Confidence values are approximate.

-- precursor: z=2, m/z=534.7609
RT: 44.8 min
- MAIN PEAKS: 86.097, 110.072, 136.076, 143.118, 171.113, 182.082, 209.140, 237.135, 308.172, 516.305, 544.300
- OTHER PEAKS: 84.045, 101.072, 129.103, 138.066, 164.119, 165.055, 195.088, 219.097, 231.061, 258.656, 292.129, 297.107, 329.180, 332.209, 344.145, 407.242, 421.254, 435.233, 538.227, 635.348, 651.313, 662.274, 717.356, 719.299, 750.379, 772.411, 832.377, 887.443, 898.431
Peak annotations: 182.082 [y1] | 297.107 [y2] | 662.274 [y5] | 719.299 [y6] | 832.377 [y7] | 237.135 [b2] | 407.242 [b4] | 544.300 [b5] | 772.411 [b7] | 887.443 [b8] | 332.209 [b3-18] | 209.140 [a2] | 516.305 [a5] | 143.118 [IG-28 internal] | 171.113 [IG internal] | 195.088 [GH internal] | 231.061 [DD internal] | 308.172 [IGH internal] | 344.145 [IDD internal] | 421.254 [IGHI internal] | 86.097 [immonium L/I] | 110.072 [immonium H] | 136.076 [immonium Y]
Candidate peptides:
  HVIGHIDDY (99%)
PTMs: none | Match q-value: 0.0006 | Order not fixed by the main ion series: H1-V2, I6-D7

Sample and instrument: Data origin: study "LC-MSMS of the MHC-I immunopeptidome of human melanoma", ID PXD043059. The material is from Homo sapiens. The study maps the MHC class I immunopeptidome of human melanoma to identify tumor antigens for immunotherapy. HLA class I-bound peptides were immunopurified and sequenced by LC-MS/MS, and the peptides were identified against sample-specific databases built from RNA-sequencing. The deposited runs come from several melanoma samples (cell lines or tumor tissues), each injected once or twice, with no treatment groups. The sample: extract: MHC class I immunoprecipitated peptides. The samples were not digested with a protease. These spectra were measured on orbitrap.